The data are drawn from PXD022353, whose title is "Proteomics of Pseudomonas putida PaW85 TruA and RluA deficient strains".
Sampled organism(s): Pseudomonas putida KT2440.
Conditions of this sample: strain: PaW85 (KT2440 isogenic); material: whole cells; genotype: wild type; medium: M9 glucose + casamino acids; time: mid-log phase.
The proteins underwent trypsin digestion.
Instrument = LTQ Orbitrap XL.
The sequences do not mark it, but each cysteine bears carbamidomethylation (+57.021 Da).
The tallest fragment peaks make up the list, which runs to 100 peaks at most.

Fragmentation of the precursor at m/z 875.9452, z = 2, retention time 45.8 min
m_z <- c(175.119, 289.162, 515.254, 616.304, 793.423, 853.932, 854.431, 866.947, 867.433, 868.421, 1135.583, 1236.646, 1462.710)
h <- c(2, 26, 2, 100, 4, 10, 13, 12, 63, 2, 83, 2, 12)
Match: RIGHTVEVQDTPENR
Assignment confidence: highly likely, 90%
Mods: none | Molecular formula: C72H119N25O26 | Calculated mass: 1749.8758 Da | Precursor mass error: +0.0 ppm | Bond coverage: 5 of 14 | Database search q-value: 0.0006 | Protein match: Large ribosomal subunit protein uL30 (rpmD, Q88QL7) | Taxon: Pseudomonas putida | Neutral mass: 1749.876 Da
What each peak is: 616.304 (y(5)); 1135.583 (b(10)); 867.433 (precursor-NH3++); 289.162 (y(2)); 1462.710 (b(13)); 866.947 (precursor-H2O++); 793.423 (b(7)); 175.119 (y(1)); 1236.646 (b(11)); 515.254 (y(4))